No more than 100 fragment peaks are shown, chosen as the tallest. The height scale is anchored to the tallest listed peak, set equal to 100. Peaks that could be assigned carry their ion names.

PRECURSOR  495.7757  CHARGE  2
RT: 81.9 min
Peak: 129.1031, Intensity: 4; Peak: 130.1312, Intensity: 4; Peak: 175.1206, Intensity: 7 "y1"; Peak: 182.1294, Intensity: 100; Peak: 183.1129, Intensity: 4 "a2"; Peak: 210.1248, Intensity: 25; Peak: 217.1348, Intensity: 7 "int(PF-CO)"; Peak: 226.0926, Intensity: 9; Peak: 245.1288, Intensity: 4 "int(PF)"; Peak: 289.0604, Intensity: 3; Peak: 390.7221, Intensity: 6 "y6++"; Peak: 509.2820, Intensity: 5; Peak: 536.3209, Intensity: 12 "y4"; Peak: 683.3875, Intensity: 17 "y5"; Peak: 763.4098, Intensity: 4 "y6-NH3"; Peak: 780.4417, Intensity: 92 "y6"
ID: [Gln->pyro-Glu]-QVPFTFLR, high, 99%
Molecular formula: C49H71N11O11 | Monoisotopic mass: 989.5335 Da | Precursor error: +3.4 ppm | Matched intensity: 51% | Backbone bonds with an ion: 4 of 7 | Taxon: Pogona vitticeps | Order not shown by the fragments: Q1-V2, T5-L7

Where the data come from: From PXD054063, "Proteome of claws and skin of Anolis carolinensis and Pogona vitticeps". The study covers Anolis carolinensis and Pogona vitticeps. Recorded for this sample: material: back skin. The digesting enzyme was trypsin. Instrument = Orbitrap Exploris 480; fragmentation = HCD.